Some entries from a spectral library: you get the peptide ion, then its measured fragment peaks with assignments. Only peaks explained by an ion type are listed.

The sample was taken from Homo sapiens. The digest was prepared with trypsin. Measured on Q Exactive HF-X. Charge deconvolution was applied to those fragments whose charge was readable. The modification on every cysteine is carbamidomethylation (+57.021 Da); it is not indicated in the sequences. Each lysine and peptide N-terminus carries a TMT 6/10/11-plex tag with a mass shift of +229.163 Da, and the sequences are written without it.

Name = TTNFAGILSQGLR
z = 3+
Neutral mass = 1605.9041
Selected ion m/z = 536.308
    120.081[90] [immonium F]
    143.118[14] [internal-GI-CO]
    158.093[8] [y1-NH3+]
    171.113[6] [internal-GI]
    175.119[23] [y1+]
    230.170[15] [cleaved tag]
    273.119[7] [internal-SQG]
    328.198[8] [y3-NH3+]
    331.218[9] [b1+]
    345.224[10] [y3+]
    432.266[14] [b2+]
    456.256[6] [y4-NH3+]
    473.283[13] [y4+]
    518.314[11] [a3+]
    546.309[100] [b3+]
    560.315[64] [y5+]
    665.382[27] [a4+]
    673.400[60] [y6+]
    693.378[47] [b4+]
    764.415[23] [b5+]
    786.483[6] [y7+]
    821.436[76] [b6+]
    843.505[23] [y8+]
    934.519[7] [b7+]
How sure: 99%